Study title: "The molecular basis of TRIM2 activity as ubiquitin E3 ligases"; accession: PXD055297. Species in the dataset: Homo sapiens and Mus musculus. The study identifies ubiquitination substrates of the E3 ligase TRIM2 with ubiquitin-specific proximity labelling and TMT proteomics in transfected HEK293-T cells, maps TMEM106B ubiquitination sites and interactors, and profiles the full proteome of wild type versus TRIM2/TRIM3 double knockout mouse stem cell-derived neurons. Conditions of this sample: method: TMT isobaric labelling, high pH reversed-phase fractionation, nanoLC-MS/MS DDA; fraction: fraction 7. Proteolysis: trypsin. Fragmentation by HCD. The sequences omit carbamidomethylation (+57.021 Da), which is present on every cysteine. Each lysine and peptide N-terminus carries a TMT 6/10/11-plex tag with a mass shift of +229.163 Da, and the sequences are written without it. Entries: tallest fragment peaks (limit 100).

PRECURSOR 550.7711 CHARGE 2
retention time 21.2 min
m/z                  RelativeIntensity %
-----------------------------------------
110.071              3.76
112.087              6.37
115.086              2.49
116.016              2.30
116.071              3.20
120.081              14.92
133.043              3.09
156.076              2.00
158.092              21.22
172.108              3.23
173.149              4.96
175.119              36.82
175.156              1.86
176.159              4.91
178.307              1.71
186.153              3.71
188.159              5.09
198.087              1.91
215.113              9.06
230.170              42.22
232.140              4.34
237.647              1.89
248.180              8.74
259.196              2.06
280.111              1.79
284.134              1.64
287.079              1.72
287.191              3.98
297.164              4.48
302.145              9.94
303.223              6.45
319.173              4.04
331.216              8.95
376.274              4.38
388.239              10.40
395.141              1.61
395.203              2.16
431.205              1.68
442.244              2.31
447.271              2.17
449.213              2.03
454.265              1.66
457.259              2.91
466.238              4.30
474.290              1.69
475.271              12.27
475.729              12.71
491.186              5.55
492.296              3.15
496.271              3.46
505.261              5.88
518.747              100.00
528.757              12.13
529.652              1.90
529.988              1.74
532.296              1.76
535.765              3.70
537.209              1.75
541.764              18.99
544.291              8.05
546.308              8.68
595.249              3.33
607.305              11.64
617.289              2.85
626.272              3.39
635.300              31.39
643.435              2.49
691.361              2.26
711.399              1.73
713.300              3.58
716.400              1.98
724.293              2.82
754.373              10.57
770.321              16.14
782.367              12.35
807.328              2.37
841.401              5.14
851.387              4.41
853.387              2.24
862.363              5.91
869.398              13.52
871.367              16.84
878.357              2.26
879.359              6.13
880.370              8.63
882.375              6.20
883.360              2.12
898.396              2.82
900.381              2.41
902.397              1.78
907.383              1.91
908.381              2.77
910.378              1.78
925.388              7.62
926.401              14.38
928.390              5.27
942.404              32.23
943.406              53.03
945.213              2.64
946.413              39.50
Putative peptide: TGSCFSGR
Assignment confidence: 99%
Alternatives: -
Mods: only the fixed ones | Molecular formula: C42[13C]4H74N13[15N]O15S | Precursor error: -0.6 ppm | Bonds covered: 7 of 7 | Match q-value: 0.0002 | Observed mass: 1099.528 Da | Stretches of unproven order: none
Interpreted peaks:
175.119	y1
232.140	y2
319.173	y3
466.238	y4
626.272	y5
713.300	y6
770.321	y7
331.216	b1
388.239	b2
475.271	b3
635.300	b4
782.367	b5
869.398	b6
158.092	y1-NH3
215.113	y2-NH3
302.145	y3-NH3
449.213	y4-NH3
457.259	b3-H2O
617.289	b4-H2O
851.387	b6-H2O
303.223	a1
447.271	a3
607.305	a4
754.373	a5
841.401	a6
541.764	prec-H2O 2+
112.087	immonium R-NH3
120.081	immonium F
133.043	immonium C(cam)
230.170	whole tag